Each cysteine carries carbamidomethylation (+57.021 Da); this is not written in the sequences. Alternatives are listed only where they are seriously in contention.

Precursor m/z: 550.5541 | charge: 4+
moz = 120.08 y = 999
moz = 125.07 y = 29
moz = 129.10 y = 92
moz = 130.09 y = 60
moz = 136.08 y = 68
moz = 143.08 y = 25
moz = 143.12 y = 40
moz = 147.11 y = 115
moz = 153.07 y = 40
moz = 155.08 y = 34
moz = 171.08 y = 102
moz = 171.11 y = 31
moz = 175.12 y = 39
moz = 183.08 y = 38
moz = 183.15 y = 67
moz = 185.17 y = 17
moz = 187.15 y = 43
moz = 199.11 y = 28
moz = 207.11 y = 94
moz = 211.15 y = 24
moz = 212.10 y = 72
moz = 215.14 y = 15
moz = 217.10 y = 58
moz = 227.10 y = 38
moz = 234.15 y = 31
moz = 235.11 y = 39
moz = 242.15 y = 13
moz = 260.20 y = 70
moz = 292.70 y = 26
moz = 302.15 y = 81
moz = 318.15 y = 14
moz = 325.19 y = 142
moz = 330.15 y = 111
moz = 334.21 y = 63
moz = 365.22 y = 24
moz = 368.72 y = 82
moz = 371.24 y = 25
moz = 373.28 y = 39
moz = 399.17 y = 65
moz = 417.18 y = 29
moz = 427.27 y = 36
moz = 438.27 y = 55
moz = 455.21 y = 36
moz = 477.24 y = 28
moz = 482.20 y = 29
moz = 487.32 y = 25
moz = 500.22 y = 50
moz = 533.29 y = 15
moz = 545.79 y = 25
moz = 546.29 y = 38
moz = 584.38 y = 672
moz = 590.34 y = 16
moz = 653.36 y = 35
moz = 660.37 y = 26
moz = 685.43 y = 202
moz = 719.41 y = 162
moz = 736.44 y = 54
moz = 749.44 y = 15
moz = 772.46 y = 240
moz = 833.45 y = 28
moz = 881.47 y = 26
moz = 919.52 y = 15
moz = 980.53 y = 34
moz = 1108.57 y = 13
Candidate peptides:
#1 KLGQPELDPIQFYSHLVSK: 0.90
Chemical formula: C102H159N25O29 | Bond coverage: 8 of 18 | Residues the ladder does not order: K1-Q4, P5-E6, L7-D8, P9-I10, Y13-V17
Matched peaks: 147.11 is y1, 234.15 is y2, 833.45 is y7, 980.53 is y8, 1108.57 is y9, 427.27 is b4, 653.36 is b6, 881.47 is b8, 129.10 is y1-H2O, 130.09 is y1-NH3, 215.14 is y4-NH3++, 545.79 is y9-H2O++, 455.21 is internal PELD, 120.08 is immonium F, 136.08 is immonium Y

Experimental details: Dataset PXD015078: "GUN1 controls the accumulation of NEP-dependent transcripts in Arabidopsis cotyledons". The material is from Arabidopsis thaliana. Sample details: strain: Col-0; genotype: wild type; material: seedlings (cotyledons); treatment: lincomycin; time: 6 days after sowing; extract: soluble protein fraction. Proteolysis: trypsin. MS used: Q Exactive.